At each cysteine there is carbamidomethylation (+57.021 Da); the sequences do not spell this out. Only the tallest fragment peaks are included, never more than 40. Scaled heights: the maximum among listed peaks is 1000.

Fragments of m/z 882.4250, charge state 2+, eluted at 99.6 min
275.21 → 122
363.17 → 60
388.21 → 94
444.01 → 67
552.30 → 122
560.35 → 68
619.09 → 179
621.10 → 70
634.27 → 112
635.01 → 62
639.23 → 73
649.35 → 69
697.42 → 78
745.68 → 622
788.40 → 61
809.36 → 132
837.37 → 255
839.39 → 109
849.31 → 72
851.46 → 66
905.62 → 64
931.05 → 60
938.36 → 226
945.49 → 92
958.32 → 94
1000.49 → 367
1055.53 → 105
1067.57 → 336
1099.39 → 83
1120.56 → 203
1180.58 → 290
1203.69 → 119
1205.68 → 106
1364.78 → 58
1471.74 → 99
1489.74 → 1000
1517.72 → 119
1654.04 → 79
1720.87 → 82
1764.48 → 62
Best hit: NCPPDLETYNATLQK (prob. 0.99)
Intensity explained: 55% | Cleavages seen: 7 of 14 | Neutral mass: 1762.835 Da | Order not fixed by the main ion series: N1-C2, P3-D5, Y9-N10, A11-T12, L13-K15
Explained peaks:
1489.74: y13
745.68: y13^2+
1067.57: y9
1180.58: y10
837.37: y7
938.36: y8
809.36: b7-17
275.21: y2 or b2
1471.74: y13-18 or b13-18
388.21: y3
697.42: b6
639.23: y11-18^2+
560.35: y5

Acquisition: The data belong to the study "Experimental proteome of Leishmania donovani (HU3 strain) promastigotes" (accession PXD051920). The sample was sourced from Leishmania donovani. Mid-log promastigotes lysed in SDS/urea buffer; S-Trap trypsin digestion or short-run SDS-PAGE in-gel digestion with trypsin or chymotrypsin; C18 desalting; nanoLC (180 min gradient, C18) on LTQ-Orbitrap Velos Pro, top-20 DDA with dynamic exclusion. Experimental condition: strain: HU3; material: promastigote cells; time: mid-logarithmic growth phase; medium: RPMI with 10% fetal bovine serum and hemin. The digesting enzyme was trypsin. Instrument: LTQ Orbitrap Velos. The fragment scans are low resolution (about ±0.5 m/z).